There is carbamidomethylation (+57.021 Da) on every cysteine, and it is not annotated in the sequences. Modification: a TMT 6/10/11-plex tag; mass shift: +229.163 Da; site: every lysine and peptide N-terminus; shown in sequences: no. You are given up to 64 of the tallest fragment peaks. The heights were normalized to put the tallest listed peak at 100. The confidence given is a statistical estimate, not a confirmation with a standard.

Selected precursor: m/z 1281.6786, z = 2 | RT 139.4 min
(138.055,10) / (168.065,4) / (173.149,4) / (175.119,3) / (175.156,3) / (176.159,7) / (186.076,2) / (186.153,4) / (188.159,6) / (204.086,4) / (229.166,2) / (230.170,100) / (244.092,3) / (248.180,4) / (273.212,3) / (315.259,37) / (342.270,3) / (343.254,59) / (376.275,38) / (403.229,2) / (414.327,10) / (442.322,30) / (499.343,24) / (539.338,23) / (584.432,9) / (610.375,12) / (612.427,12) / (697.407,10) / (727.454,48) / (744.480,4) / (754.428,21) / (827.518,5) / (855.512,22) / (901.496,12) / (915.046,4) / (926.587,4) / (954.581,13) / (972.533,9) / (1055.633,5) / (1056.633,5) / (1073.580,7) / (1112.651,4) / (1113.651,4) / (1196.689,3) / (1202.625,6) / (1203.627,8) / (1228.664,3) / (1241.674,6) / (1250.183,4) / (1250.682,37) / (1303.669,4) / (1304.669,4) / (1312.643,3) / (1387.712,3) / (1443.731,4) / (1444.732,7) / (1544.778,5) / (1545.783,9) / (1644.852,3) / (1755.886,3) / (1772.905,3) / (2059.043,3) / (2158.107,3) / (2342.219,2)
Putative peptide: IVGLDQVTGM[+15.9949]TETAFGSAYK [99%]
Modifications: oxidation on M10
Explained intensity: 79%
Bonds covered: 19 of 19
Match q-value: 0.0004
Source protein: Myosin-10 (Myh10, Q61879)
Residues: 625-644
Precursor neutral mass: 2561.343 Da
Residues whose order the peaks leave open: none
Peak labels:
- cleaved tag, 230.170
- internal DQ, 244.092
- a(1), 315.259
- b(1), 343.254
- y(1), 376.275
- a(2), 414.327
- b(2), 442.322
- b(3), 499.343
- y(2), 539.338
- a(4), 584.432
- y(3), 610.375
- b(4), 612.427
- y(4), 697.407
- b(5), 727.454
- y(5), 754.428
- a(6), 827.518
- b(6), 855.512
- y(6), 901.496
- a(7), 926.587
- b(7), 954.581
- y(7), 972.533
- b(8), 1055.633
- b(8) iso1, 1056.633
- y(8), 1073.580
- b(9), 1112.651
- b(9) iso1, 1113.651
- y(9), 1202.625
- y(9) iso1, 1203.627
- b(10)-H2O, 1241.674
- y(10), 1303.669
- y(10) iso1, 1304.669
- y(12)-CH4SO, 1443.731
- y(12)-CH4SO iso1, 1444.732
- y(13)-CH4SO, 1544.778

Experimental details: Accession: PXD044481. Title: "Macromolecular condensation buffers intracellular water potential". Organism: Mus musculus. Experimental condition: material: primary lung fibroblasts; tmt channels: control, hypoosmotic, hyperosmotic, low temperature, high temperature (duplicates) mixed in one run. Protein cleavage by trypsin. The peptide ions were fragmented by HCD; the mass spectrometer was Q Exactive.